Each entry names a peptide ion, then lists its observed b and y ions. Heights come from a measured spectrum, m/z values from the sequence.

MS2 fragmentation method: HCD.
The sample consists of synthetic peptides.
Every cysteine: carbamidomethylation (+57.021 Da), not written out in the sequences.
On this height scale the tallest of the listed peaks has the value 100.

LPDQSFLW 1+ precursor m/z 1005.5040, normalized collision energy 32
```
	211.144/100% b2
	688.330/22% b6
	801.414/21% b7
	892.420/44% y7
```

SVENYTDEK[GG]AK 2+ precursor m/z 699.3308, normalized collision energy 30
```
	147.113/9% y1
	187.108/65% b2
	218.150/12% y2
	316.150/17% b3
	430.193/12% b4
	460.288/18% y3
	484.738/4% y7(2+)
	541.759/3% y8(2+)
	589.330/21% y4
	593.257/12% b5
	606.281/12% y9(2+)
	655.815/2% y10(2+)
	694.304/1% b6
	704.357/41% y5
	805.405/100% y6
	968.468/53% y7
	1082.511/52% y8
	1211.554/44% y9
```

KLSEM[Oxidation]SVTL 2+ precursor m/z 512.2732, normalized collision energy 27
```
	132.102/40% y1
	233.150/100% y2
	242.186/3% b2
	303.152/3% b5(2+)
	329.218/2% b3
	346.668/5% b6(2+)
	396.202/2% b7(2+)
	446.726/45% b8(2+)
	458.261/3% b4
	605.296/9% b5
	692.328/21% b6
	791.397/64% b7
	892.444/33% b8
```

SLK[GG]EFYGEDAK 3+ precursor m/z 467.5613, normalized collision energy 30
```
	147.113/13% y1
	201.123/15% b2
	218.150/29% y2
	333.177/14% y3
	341.656/3% y6(2+)
	443.261/7% b3
	462.219/9% y4
	519.241/100% y5
	600.780/8% y9(2+)
	657.322/2% y10(2+)
	682.304/46% y6
	719.372/11% b5
	829.373/15% y7
	958.415/6% y8
```

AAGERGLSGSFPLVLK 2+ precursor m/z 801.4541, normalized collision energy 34
```
	143.081/2% b2
	147.113/33% y1
	260.197/39% y2
	359.265/15% y3
	443.723/4% b10(2+)
	472.349/1% y4
	485.247/5% b5
	517.257/10% b11(2+)
	565.783/33% b12(2+)
	569.402/16% y5
	622.325/9% b13(2+)
	637.385/2% y12(2+)
	655.352/4% b7
	671.859/3% b14(2+)
	716.471/1% y6
	742.384/3% b8
	799.406/4% b9
	860.524/1% y8
	886.438/22% b10
	947.556/2% y9
	1033.506/100% b11
	1117.662/2% y11
	1130.559/1% b12
	1243.643/42% b13
	1342.711/26% b14
	1455.795/7% b15
```

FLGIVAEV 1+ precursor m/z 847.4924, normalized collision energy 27
```
	247.129/13% y2
	261.160/31% b2
	318.181/100% b3
	431.265/88% b4
	530.334/48% b5
	587.340/5% y6
	601.371/34% b6
	700.424/2% y7
	730.413/26% b7
```

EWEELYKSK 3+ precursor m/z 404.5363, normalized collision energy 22
```
	147.113/2% y1
	181.624/2% y3(2+)
	234.145/7% y2
	263.155/12% y4(2+)
	319.697/31% y5(2+)
	362.240/8% y3
	384.219/59% y6(2+)
	448.740/100% y7(2+)
	525.303/19% y4
	541.779/10% y8(2+)
	638.387/8% y5
```

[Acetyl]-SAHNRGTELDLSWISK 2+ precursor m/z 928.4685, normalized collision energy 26
```
	147.113/13% y1
	234.145/72% y2
	338.146/5% b3
	347.229/40% y3
	504.746/4% b9(2+)
	533.308/20% y4
	562.260/44% b10(2+)
	608.290/10% b5
	618.802/36% b11(2+)
	620.340/28% y5
	662.318/100% b12(2+)
	733.424/40% y6
	755.358/39% b13(2+)
	811.900/30% b14(2+)
	828.429/5% y14(2+)
	848.451/8% y7
	855.416/25% b15(2+)
	863.947/7% y15(2+)
	895.402/16% b8
	961.535/6% y8
	1008.486/13% b9
	1123.513/57% b10
	1236.597/20% b11
	1248.647/4% y11
	1323.629/28% b12
	1509.708/12% b13
	1622.792/12% b14
```

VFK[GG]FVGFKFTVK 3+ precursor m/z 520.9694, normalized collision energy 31
```
	147.113/41% y1
	246.181/12% y2
	247.144/23% b2
	347.229/7% y3
	413.745/13% y7(2+)
	463.279/6% y8(2+)
	489.282/25% b3
	494.297/16% y4
	536.813/19% y9(2+)
	622.392/11% y5
	636.350/12% b4
	657.882/91% y10(2+)
	731.416/100% y11(2+)
	735.419/5% b5
	769.461/9% y6
	826.482/44% y7
	925.551/22% y8
	1072.619/27% y9
```

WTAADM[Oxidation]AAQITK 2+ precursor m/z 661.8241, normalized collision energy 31
```
	147.113/79% y1
	248.160/59% y2
	288.134/43% b2
	361.245/27% y3
	489.303/27% y4
	518.261/19% y10(2+)
	560.340/34% y5
	631.377/39% y6
	778.413/19% y7
	893.440/43% y8
	964.477/64% y9
	1035.514/100% y10
	1136.562/46% y11
```

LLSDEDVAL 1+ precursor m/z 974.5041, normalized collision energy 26
```
	203.139/3% y2
	227.175/14% b2
	302.207/2% y3
	314.207/8% b3
	429.234/17% b4
	558.277/24% b5
	661.304/2% y6
	673.304/100% b6
	748.336/5% y7
	772.372/92% b7
	843.409/55% b8
	861.420/2% y8
```